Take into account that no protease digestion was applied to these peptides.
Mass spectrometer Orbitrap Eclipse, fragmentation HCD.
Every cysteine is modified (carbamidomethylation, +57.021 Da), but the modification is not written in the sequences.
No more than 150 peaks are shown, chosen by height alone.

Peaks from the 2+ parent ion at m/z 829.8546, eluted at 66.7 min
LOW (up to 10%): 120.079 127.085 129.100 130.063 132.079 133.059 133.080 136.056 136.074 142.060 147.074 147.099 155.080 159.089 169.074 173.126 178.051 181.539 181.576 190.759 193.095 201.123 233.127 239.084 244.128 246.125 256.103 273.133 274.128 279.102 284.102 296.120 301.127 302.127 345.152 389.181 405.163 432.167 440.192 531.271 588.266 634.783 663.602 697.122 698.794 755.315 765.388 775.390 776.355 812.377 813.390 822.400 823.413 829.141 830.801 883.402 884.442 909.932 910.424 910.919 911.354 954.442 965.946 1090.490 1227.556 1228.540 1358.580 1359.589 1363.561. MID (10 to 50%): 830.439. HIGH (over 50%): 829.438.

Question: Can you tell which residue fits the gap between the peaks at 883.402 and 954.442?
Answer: The separation is 71.040, consistent with alanine (A) at residue mass 71.037.

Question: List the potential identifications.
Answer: NWMCLAKWESGYN - 99%

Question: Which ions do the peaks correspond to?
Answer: 133.059 (y1); 296.120 (y2); 883.402 (y7); 954.442 (y8); 1227.556 (y10); 1358.580 (y11); 301.127 (b2); 432.167 (b3); 1090.490 (b8); 1363.561 (b11); 279.102 (y2-NH3); 284.102 (b2-NH3); 755.315 (b12-NH3²⁺); 273.133 (a2); 405.163 (int(MCL)); 136.074 (immonium Y); 159.089 (immonium W); 302.127 (b2+i); 1359.589 (y11+i)

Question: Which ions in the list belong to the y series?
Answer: y1, y2, y7, y8, y10 and y11.

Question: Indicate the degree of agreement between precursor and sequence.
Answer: Calculated m/z: 829.8581; error: -4.3 ppm.

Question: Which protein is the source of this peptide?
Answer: Lysozyme C (LYZ, P61626), residues 45 to 57.

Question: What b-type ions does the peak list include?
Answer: b2, b3, b8 and b11.